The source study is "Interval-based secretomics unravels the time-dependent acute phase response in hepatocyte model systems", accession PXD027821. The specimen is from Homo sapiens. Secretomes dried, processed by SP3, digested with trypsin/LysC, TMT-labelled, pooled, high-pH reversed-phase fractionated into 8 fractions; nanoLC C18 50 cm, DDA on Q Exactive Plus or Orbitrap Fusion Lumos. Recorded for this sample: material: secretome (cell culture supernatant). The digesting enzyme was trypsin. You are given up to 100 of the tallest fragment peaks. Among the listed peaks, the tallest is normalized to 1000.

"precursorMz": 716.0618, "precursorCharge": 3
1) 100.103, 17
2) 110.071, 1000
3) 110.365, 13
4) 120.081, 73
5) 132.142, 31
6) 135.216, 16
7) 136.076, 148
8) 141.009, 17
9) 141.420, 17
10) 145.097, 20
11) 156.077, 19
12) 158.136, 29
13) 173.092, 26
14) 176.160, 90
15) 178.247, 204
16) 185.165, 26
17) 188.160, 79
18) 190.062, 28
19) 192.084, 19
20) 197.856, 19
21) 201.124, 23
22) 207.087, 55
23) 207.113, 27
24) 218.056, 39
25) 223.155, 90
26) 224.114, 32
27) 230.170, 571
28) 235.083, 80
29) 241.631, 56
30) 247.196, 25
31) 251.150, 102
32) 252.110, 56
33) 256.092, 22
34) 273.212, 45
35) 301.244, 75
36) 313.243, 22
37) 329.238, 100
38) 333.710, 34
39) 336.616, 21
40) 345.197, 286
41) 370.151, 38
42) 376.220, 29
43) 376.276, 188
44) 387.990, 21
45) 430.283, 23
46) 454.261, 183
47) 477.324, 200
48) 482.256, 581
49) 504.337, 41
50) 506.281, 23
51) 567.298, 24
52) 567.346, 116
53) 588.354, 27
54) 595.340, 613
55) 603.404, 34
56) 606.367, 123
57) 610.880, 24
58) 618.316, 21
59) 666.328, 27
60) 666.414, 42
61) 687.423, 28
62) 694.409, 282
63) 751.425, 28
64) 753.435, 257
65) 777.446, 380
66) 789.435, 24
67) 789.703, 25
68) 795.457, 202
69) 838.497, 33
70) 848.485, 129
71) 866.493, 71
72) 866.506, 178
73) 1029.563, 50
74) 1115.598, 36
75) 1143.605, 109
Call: [TMT6plex]-DHLVTAYNHLFETK[TMT6plex] - 99%
PTMs: a TMT 6/10/11-plex tag on the N-terminus and a TMT 6/10/11-plex tag on K14; Elemental formula: C93[13C]8H154N22[15N]2O27; Calculated monoisotopic mass: 2145.1624 Da; Mass error: +0.5 ppm; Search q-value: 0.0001; Protein: Peptidyl-prolyl cis-trans isomerase FKBP3 (FKBP3, Q00688); Position in protein: 57-70; Taxon: Homo sapiens; Stretches of unproven order: H9-L10
Matched peaks:
110.07	imm. H
120.08	imm. F
136.08	imm. Y
145.10	int(TA-CO)
173.09	int(TA)
201.12	int(VT)
223.16	int(HL-CO)
224.11	int(NH-CO)
230.17	tag ion
241.63	b2++
251.15	int(HL)
252.11	int(NH)
345.20	b1+
376.28	y1+
454.26	a2+
477.32	y2+
482.26	b2+
506.28	b7-H2O++
567.35	a3+
588.35	y3-H2O+
595.34	b3+
606.37	y3+
666.41	a4+
694.41	b4+
753.44	y4+
777.45	b5-H2O+
795.46	b5+
838.50	a6+
848.49	b6-H2O+
866.49	b6+
1029.56	b7+
1115.60	a8+
1143.61	b8+